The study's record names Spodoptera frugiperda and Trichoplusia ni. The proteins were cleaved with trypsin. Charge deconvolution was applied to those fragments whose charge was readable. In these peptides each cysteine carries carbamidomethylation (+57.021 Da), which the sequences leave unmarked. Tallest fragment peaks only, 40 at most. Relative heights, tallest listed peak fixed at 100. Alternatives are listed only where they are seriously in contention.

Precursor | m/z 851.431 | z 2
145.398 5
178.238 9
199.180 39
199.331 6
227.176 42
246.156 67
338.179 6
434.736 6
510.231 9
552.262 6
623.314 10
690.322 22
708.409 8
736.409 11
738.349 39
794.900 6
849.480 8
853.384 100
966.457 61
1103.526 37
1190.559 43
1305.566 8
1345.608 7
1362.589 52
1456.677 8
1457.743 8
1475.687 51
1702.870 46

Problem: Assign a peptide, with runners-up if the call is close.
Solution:
* LLLGDSHLYQNSDAR	0.99

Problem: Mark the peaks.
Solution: a2+ (199.180) | b2+ (227.176) | y2+ (246.156) | y9++ (552.262) | y6+ (690.322) | a7+ (708.409) | b7+ (736.409) | y13++ (738.349) | y14++ (794.900) | b8+ (849.480) | y7+ (853.384) | y8+ (966.457) | y9+ (1103.526) | y10+ (1190.559) | y11+ (1305.566) | y12+ (1362.589) | y13+ (1475.687)

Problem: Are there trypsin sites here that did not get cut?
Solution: Missed cleavages: none.

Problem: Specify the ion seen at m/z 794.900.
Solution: The identity of the m/z 794.900 peak is y14++: the last 14 residues (LLGDSHLYQNSDAR), charge 2+.